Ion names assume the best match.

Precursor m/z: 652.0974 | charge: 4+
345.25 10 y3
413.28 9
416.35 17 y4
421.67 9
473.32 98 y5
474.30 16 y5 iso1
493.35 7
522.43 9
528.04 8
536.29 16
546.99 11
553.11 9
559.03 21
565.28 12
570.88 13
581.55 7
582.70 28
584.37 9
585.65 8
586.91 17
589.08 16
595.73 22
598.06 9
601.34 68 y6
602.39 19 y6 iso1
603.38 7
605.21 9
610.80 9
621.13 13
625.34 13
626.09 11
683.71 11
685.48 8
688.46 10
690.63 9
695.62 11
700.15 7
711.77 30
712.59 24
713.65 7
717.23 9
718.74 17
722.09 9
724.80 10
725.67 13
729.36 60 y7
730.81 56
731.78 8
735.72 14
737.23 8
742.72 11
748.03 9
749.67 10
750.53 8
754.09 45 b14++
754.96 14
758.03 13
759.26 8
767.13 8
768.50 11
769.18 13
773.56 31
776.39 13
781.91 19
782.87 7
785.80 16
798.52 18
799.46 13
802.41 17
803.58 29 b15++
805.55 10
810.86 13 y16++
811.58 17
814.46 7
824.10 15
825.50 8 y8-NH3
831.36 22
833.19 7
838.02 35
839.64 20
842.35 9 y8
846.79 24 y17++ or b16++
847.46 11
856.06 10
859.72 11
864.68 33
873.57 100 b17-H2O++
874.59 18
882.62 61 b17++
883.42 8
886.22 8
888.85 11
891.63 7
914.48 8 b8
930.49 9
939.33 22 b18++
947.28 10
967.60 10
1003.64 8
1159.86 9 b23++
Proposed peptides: {"VTTLEEQLAGAHQQVSALQQGAGIR": "99%"}
Mods: none; Elemental formula: C110H185N35O38; Monoisotopic mass: 2604.3620 Da; Share of listed intensity explained: 36%; Bonds covered: 11 of 24; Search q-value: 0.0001

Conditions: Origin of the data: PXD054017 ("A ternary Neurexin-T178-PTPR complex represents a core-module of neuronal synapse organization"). The study's record names Mus musculus and Rattus norvegicus. Conditions of this sample: material: brain membrane fraction; genotype: NRX3 knockout; treatment: affinity purification with anti-NRX3; method: Orbitrap Elite, CID top10. The protease used was trypsin. Fragmentation method: CID. Expect fragment mass errors of up to 0.5 m/z.